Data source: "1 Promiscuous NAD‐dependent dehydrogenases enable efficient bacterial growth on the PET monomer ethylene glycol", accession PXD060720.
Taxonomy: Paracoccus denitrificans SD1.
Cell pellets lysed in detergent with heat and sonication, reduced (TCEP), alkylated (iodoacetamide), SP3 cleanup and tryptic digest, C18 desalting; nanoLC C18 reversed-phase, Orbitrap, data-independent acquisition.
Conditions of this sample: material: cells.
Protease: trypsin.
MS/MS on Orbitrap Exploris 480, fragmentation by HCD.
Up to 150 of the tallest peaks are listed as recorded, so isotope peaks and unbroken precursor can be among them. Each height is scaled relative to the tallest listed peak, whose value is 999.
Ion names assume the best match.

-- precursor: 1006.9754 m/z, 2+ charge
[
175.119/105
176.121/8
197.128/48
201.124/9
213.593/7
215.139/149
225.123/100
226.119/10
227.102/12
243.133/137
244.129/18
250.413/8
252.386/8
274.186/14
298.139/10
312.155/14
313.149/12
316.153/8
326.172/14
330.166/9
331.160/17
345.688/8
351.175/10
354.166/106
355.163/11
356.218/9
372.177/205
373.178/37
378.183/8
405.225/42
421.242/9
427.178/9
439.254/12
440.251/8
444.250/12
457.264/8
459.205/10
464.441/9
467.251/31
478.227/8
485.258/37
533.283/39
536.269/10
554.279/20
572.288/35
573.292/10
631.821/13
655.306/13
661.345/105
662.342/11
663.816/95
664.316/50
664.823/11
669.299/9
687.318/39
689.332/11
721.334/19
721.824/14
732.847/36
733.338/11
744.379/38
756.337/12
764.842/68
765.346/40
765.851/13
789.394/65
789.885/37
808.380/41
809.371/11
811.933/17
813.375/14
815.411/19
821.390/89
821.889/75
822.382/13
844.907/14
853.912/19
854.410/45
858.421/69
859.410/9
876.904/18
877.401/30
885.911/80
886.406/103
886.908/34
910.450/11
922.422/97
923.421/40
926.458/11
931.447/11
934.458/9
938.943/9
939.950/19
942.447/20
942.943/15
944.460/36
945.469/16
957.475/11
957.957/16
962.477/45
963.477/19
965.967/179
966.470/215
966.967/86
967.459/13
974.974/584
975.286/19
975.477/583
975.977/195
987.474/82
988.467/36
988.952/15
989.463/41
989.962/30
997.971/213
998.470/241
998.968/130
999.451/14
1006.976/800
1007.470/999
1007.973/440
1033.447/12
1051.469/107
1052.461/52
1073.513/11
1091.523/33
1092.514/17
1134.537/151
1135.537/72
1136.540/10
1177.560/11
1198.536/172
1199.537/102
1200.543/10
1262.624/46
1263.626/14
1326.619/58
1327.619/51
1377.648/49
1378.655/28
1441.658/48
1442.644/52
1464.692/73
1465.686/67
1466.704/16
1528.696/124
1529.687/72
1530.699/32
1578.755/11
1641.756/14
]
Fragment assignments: 175.119 [y1], 176.121 [y1 13C], 201.124 [int. LS], 215.139 [a2], 225.123 [b2-H2O], 243.133 [b2], 244.129 [int. DK], 274.186 [y2], 298.139 [int. LSD-H2O], 312.155 [int. ELS-H2O], 313.149 [int. SDK-H2O], 316.153 [int. LSD], 330.166 [int. ELS], 331.160 [int. SDK], 354.166 [b3-H2O], 356.218 [int. IEL], 372.177 [b3], 373.178 [b3 13C], 405.225 [y3], 457.264 [a4], 467.251 [b4-H2O], 478.227 [int. SDKF], 485.258 [b4], 533.283 [y4], 554.279 [b5-H2O], 572.288 [b5], 573.292 [b5 13C], 631.821 [y11-CH4SO^2], 655.306 [y11-NH3^2], 661.345 [y6], 663.816 [y11^2], 664.316 [y11^2 13C], 664.823 [y11^2 13C2], 669.299 [b6-H2O], 687.318 [b6], 689.332 [y12-CH4SO^2], 721.334 [y12^2], 732.847 [y13-CH4SO^2], 744.379 [y7-CH4SO], 756.337 [y13-NH3^2], 764.842 [y13^2], 765.346 [y13^2 13C], 765.851 [y13^2 13C2], 789.394 [y14-CH4SO^2], 808.380 [y7], 815.411 [b7], 821.390 [y14^2], 821.889 [y14^2 13C], 853.912 [y15-CH4SO^2], 858.421 [y8-CH4SO], 876.904 [y15-H2O^2], 877.401 [y15-NH3^2], 885.911 [y15^2], 886.406 [y15^2 13C], 886.908 [y15^2 13C2], 910.450 [y16-CH4SO^2], 922.422 [y8], 923.421 [y8 13C], 942.447 [y16^2], 942.943 [y16^2 13C], 944.460 [b8-H2O], 945.469 [b8-H2O 13C], 962.477 [b8], 963.477 [b8 13C], 974.974 [precursor-CH4SO^2], 975.477 [precursor-CH4SO^2 13C], 975.977 [precursor-CH4SO^2 13C2], 997.971 [precursor-H2O^2], 998.470 [precursor-H2O^2 13C], 998.968 [precursor-H2O^2 13C2], 1006.976 [precursor^2], 1007.470 [precursor^2 13C], 1007.973 [precursor^2 13C2], 1033.447 [y9-H2O], 1051.469 [y9], 1073.513 [b9-H2O], 1091.523 [b9], 1134.537 [y10-CH4SO], 1135.537 [y10-CH4SO 13C], 1136.540 [y10-CH4SO 13C2], 1198.536 [y10], 1199.537 [y10 13C], 1200.543 [y10 13C2], 1262.624 [y11-CH4SO], 1263.626 [y11-CH4SO 13C], 1326.619 [y11], 1327.619 [y11 13C], 1377.648 [y12-CH4SO], 1378.655 [y12-CH4SO 13C], 1441.658 [y12], 1464.692 [y13-CH4SO], 1465.686 [y13-CH4SO 13C], 1528.696 [y13], 1529.687 [y13 13C], 1530.699 [y13 13C2], 1641.756 [y14]
Sequence: EIELSDKFENM(+15.99)GAQMVR (firm, 99%)
Mods: oxidation on M11
Backbone bonds with an ion: 15 of 16
Protein's organism: Paracoccus denitrificans
Precursor neutral mass: 2011.936 Da